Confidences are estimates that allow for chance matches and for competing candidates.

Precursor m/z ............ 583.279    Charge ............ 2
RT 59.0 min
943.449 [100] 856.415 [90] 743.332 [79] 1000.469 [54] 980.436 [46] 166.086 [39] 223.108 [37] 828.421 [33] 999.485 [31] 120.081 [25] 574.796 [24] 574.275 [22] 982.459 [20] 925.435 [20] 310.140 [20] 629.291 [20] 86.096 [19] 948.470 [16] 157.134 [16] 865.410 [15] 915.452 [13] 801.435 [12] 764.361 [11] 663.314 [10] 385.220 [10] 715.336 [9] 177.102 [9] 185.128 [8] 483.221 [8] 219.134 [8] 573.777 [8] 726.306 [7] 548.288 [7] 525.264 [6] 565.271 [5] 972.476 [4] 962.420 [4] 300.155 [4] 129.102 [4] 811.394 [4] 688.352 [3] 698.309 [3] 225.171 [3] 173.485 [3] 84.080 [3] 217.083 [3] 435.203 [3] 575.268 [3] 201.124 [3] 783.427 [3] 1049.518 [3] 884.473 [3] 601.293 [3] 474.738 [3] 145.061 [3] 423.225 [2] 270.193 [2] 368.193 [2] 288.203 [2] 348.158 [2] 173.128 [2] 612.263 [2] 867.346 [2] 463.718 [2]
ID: RIDDENLSGF
P(correct): 99%
Close rivals: none in contention
PTMs: none | Monoisotopic mass: 1164.5411 Da | Intensity explained: 69% | Cleavages seen: 7 of 9 | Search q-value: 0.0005 | Protein match: Zinc finger SWIM domain-containing protein 6 (ZSWIM6, Q9HCJ5) | Stretches of unproven order: R1-I2, D4-E5
Fragment matches: 86.096 Imm-L/I; 120.081 Imm-F; 145.061 internal SG; 166.086 y1; 173.128 internal LS-CO; 201.124 internal LS; 223.108 y2; 270.193 b2; 310.140 y3; 368.193 b3-NH3; 385.220 b3; 423.225 y4; 463.718 b8-NH3++; 483.221 b4-NH3; 574.275 precursor-H2O++; 601.293 a5; 612.263 b5-NH3; 629.291 b5; 715.336 a6; 726.306 b6-NH3; 743.332 b6; 828.421 a7; 856.415 b7; 915.452 a8; 925.435 b8-H2O; 943.449 b8; 972.476 a9; 982.459 b9-H2O; 1000.469 b9
Apparently also in the isolation window: KTIEDTLM[Oxidation]TV, charge 2, m/z 583.80; its peaks: 219.134 y2; 688.352 b6; 801.435 b7; 948.470 b8; 1049.518 b9

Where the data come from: Source species: Homo sapiens. Sample conditions: run type: fraction series; strain: SK-N-MC expressing HLA-A*02:01; material: cells; health: Ewing sarcoma; treatment: untreated; extract: HLA class I peptides (bb7.2 immunoprecipitation); fraction: 9. The workflow contained no protease digestion step. Recorded on Orbitrap Fusion.